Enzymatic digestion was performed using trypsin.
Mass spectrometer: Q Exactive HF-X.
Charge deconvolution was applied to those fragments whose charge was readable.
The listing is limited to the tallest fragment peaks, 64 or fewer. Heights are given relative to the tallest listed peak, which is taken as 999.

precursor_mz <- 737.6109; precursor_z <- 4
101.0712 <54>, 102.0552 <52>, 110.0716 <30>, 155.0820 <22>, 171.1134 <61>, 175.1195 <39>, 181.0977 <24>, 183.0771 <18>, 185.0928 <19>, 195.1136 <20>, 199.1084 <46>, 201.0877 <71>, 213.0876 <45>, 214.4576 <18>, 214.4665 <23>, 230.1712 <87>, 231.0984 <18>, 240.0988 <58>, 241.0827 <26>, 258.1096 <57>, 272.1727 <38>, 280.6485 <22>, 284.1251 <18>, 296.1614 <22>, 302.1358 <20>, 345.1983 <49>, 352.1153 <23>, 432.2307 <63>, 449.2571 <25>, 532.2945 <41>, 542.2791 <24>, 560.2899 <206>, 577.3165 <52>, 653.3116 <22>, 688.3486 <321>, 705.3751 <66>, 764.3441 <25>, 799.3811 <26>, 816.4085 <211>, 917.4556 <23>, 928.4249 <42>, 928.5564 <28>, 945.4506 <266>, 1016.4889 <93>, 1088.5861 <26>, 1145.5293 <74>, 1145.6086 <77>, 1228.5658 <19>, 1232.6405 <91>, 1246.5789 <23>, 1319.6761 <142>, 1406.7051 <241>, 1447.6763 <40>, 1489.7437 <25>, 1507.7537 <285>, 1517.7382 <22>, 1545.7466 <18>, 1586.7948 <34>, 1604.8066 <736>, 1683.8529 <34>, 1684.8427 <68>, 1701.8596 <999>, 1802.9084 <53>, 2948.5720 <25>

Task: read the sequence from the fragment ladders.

Given a precursor m/z of 737.6109 and a charge of 4+, the neutral mass equals 2946.414 Da.

y ladder, starting at 19.018 for water plus a proton, read from the C-terminus:
y1 175.1195: +156.1017 = R
y2 272.1727: +97.0532 = P
y ion 928.5564: +656.3837 = residues left unassigned
y ion 1088.5861: +160.0297 = C(+57.02)
y ion 1145.6086: +57.0225 = G
y ion 1232.6405: +87.0319 = S
y ion 1319.6761: +87.0356 = S
y ion 1406.7051: +87.0290 = S
y ion 1507.7537: +101.0486 = T
y ion 1604.8066: +97.0529 = P
y ion 1701.8596: +97.0530 = P
y ion 1802.9084: +101.0488 = T
Spacing between the final y ion and MH+: 1144.51 = residues left unassigned

Stepping through the b ions from the N-terminus, beginning from a proton (1.007):
b1 345.1983: +344.1910 = D with the terminal +229.16
b2 432.2307: +87.0324 = S
b3 560.2899: +128.0592 = Q
b4 688.3486: +128.0587 = Q
b5 816.4085: +128.0599 = Q
b6 945.4506: +129.0421 = E
b7 1016.4889: +71.0383 = A
b8 1145.5293: +129.0404 = E
b9 1246.5789: +101.0496 = T

So far the sequence reads [TMT6plex]-DSQQQEAETPPTSSSGC[Carbamidomethyl]<gap 656.3837>PR, with masses in place of the unread parts.

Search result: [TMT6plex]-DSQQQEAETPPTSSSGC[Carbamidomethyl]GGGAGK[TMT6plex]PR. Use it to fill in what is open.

GGGAGK[TMT6plex] weighs 656.381, for the gap of 656.3837.
Peptide mass: 2946.414 Da (calculated).

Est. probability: 0.99
Peak assignments:
- immonium Q, 101.0712
- immonium E, 102.0552
- int TP-CO, 171.1134
- y_1, 175.1195
- int TP-H2O, 181.0977
- int EA-H2O, 183.0771
- int PP, 195.1136
- int TP, 199.1084
- int EA, 201.0877
- int ET-H2O, 213.0876
- whole tag, 230.1712
- int ET, 231.0984
- int QE-H2O, 240.0988
- int QE, 258.1096
- y_2, 272.1727
- int AET-H2O, 284.1251
- int TPP, 296.1614
- int AET, 302.1358
- b_1, 345.1983
- b_2, 432.2307
- a_3, 532.2945
- b_3-H2O, 542.2791
- b_3, 560.2899
- b_4, 688.3486
- b_5-NH3, 799.3811
- b_5, 816.4085
- a_6, 917.4556
- b_6-NH3, 928.4249
- y_8, 928.5564
- b_6, 945.4506
- b_7, 1016.4889
- y_9, 1088.5861
- b_8, 1145.5293
- y_10, 1145.6086
- b_9-H2O, 1228.5658
- y_11, 1232.6405
- b_9, 1246.5789
- y_12, 1319.6761
- y_13, 1406.7051
- y_14-H2O, 1489.7437
- y_14, 1507.7537
- y_15-H2O, 1586.7948
- y_15, 1604.8066
- y_16-H2O, 1683.8529
- y_16-NH3, 1684.8427
- y_16, 1701.8596
- y_17, 1802.9084